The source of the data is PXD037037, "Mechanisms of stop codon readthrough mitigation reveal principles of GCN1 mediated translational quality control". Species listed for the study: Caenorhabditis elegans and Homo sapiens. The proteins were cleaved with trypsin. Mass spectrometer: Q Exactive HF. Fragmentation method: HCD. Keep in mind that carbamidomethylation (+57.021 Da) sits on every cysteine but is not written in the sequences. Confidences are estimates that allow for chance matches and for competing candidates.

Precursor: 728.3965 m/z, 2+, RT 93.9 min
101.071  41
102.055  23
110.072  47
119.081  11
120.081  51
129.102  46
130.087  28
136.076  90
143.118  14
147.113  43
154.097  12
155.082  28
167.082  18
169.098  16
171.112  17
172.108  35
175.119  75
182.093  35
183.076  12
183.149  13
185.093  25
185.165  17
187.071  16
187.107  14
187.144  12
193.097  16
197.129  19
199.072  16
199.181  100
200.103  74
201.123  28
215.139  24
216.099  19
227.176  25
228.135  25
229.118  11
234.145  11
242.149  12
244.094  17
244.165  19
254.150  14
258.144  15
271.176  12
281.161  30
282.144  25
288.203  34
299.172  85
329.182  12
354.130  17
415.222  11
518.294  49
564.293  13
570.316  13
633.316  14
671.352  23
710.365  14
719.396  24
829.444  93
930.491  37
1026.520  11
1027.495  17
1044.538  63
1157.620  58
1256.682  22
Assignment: QAVLNTPVDTEIR 0.99
Mods: none
Elemental formula: C62H106N18O22
Theoretical neutral mass: 1454.7729 Da
Matched intensity: 52%
Protein match: Vitellogenin-6 (vit-6, P18948)
Residues: 936-948
Peptide ends: one end was not made by the enzyme
Fragment matches: {"829.444": "y7", "299.172": "b3", "175.119": "y1", "200.103": "b2", "1044.538": "y9", "1157.620": "y10", "518.294": "y4", "101.071": "a1", "930.491": "y8", "182.093": "b2-H2O", "172.108": "a2", "288.203": "y2", "281.161": "b3-H2O", "228.135": "int. LN", "282.144": "b3-NH3", "719.396": "parent-H2O 2+", "102.055": "E immonium", "1256.682": "y11", "197.129": "int. PV", "216.099": "int. NT", "171.112": "int. AV", "143.118": "int. AV-CO", "633.316": "y5", "271.176": "a3", "183.076": "b2-NH3", "329.182": "int. LNT", "1026.520": "y9-H2O", "415.222": "y7 2+"}